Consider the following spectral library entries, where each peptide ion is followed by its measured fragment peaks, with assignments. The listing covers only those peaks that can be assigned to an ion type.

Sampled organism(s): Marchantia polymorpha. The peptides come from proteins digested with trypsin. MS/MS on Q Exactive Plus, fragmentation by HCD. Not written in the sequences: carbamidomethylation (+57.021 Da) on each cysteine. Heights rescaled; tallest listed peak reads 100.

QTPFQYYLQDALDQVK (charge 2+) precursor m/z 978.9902
picco 101.071 int. 20 = a1 | picco 120.081 int. 25 = F immonium | picco 129.102 int. 27 = y1-H2O | picco 130.086 int. 21 = y1-NH3
picco 136.076 int. 34 = Y immonium | picco 147.113 int. 57 = y1 | picco 202.118 int. 17 = a2 | picco 212.103 int. 22 = b2-H2O
picco 217.133 int. 44 = int PF-CO | picco 230.113 int. 29 = b2 | picco 245.129 int. 33 = int PF | picco 246.180 int. 18 = y2
picco 373.187 int. 100 = int PFQ | picco 474.241 int. 18 = b4 | picco 489.270 int. 26 = y4 | picco 536.250 int. 16 = int PFQY
picco 585.270 int. 19 = b5-NH3 | picco 602.358 int. 16 = y5 | picco 673.390 int. 26 = y6 | picco 678.340 int. 19 = y11²⁺
picco 733.379 int. 17 = y12-H2O²⁺ | picco 748.328 int. 28 = b6-NH3 | picco 788.417 int. 35 = y7 | picco 855.909 int. 25 = y14-NH3²⁺
picco 864.435 int. 71 = y14²⁺ | picco 899.451 int. 18 = y8-NH3 | picco 916.471 int. 37 = y8 | picco 969.981 int. 70 = parent-H2O²⁺
picco 1029.558 int. 60 = y9 | picco 1192.618 int. 84 = y10 | picco 1355.684 int. 75 = y11 | picco 1466.707 int. 14 = y12-NH3
picco 1483.759 int. 18 = y12 | picco 1727.862 int. 41 = y14
Confidence: 0.99

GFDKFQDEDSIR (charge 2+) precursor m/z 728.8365
picco 102.055 int. 11 = E immonium | picco 120.081 int. 30 = F immonium | picco 175.119 int. 47 = y1 | picco 177.102 int. 29 = a2
picco 205.097 int. 16 = b2 | picco 375.234 int. 25 = y3 | picco 448.218 int. 16 = b4 | picco 490.258 int. 15 = y4
picco 569.278 int. 29 = y9²⁺ | picco 595.282 int. 16 = b5 | picco 619.301 int. 22 = y5 | picco 626.789 int. 23 = y10²⁺
picco 691.321 int. 13 = y11-H2O²⁺ | picco 720.330 int. 22 = parent-NH3²⁺ | picco 734.327 int. 27 = y6 | picco 845.358 int. 14 = y7-NH3
picco 862.386 int. 69 = y7 | picco 1009.456 int. 100 = y8 | picco 1082.442 int. 10 = b9
Confidence: 0.99